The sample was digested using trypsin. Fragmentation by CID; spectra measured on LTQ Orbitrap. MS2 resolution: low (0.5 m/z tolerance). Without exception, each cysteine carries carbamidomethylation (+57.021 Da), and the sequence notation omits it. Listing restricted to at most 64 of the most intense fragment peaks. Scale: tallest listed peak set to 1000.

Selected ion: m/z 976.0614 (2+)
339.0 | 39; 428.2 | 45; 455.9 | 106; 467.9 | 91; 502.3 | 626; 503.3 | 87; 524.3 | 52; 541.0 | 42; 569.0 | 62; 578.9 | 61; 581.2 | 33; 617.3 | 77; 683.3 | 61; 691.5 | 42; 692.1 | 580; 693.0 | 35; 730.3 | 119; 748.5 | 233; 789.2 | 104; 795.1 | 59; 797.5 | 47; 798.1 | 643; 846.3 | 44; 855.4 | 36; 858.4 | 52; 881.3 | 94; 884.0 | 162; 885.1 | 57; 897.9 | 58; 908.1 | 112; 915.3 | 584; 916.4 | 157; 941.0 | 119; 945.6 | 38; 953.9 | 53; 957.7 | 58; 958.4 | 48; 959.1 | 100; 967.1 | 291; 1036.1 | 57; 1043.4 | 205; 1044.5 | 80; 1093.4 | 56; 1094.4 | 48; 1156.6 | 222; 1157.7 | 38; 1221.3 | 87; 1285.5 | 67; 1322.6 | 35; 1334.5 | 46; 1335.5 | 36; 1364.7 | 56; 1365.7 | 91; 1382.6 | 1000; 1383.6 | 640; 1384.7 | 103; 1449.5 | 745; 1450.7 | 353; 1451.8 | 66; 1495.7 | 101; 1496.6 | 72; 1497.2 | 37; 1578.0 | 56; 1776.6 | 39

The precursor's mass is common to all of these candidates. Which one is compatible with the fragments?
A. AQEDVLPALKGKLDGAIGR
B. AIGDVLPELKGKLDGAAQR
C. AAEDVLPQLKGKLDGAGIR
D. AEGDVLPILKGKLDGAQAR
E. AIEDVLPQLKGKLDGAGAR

B = AIGDVLPELKGKLDGAAQR. Ion matches (b and y): 2 for A, 28 for B, 2 for C, 18 for D and 5 for E.

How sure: 99%
Labelled peaks: 339.0 (b4-H2O), 455.9 (b5), 502.3 (y5), 503.3 (y5 iso1), 578.9 (y11 2+), 617.3 (y6), 692.1 (y13 2+), 730.3 (y7), 748.5 (y14 2+), 789.2 (y15-H2O 2+ or b16 2+), 798.1 (y15 2+), 855.4 (y16 2+), 858.4 (y8), 884.0 (y17 2+), 908.1 (b9), 915.3 (y9), 916.4 (y9 iso1), 941.0 (y18 2+), 967.1 (precursor-H2O 2+), 1043.4 (y10), 1044.5 (y10 iso1), 1093.4 (b11), 1094.4 (b11 iso1), 1156.6 (y11), 1157.7 (y11 iso1), 1285.5 (y12), 1334.5 (b13), 1335.5 (b13 iso1), 1364.7 (y13-H2O), 1365.7 (y13-NH3), 1382.6 (y13), 1383.6 (y13 iso1), 1449.5 (b14), 1495.7 (y14), 1496.6 (y14 iso1)